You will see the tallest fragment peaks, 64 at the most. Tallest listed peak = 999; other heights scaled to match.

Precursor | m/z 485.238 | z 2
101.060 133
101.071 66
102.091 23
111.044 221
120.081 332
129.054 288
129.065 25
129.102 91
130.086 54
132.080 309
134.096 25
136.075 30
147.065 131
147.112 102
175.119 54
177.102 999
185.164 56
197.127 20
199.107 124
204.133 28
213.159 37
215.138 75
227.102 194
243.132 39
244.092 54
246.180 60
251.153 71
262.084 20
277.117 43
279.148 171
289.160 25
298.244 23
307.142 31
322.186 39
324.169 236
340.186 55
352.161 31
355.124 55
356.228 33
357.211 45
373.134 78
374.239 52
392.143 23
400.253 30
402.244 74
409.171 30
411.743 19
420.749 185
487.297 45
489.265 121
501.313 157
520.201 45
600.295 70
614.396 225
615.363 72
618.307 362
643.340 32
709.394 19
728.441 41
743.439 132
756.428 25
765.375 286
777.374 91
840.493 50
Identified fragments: 147.112: y1, 246.180: y2, 374.239: y3, 489.265: y4, 618.307: y5, 765.375: y6, 352.161: b2, 129.102: y1-H2O, 130.086: y1-NH3, 356.228: y3-H2O, 357.211: y3-NH3, 600.295: y5-H2O, 177.102: a1, 324.169: a2, 244.092: internal-DQ, 277.117: internal-FE, 355.124: internal-EDQ-H2O, 373.134: internal-EDQ, 392.143: internal-FED, 520.201: internal-FEDQ, 101.071: imm. Q, 120.081: imm. F
Proposed sequence: [Carbamidomethyl]-FFEDQVK - 85%
Chemical formula: C45H64N10O14 | Monoisotopic mass: 968.4603 Da | Protein match: Vacuolar proton translocating ATPase 100 kDa subunit (vatM, Q54E04) | Protein positions: 71-77 | Neutral mass: 968.461 Da

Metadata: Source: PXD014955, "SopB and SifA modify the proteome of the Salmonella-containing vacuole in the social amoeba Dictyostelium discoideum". Species in the dataset: Dictyostelium discoideum and Salmonella enterica subsp. enterica serovar Typhimurium str. 14028S. The sample: fraction: gel slice 1. Proteolysis was carried out with trypsin. Spectra from Q Exactive, fragmentation method HCD.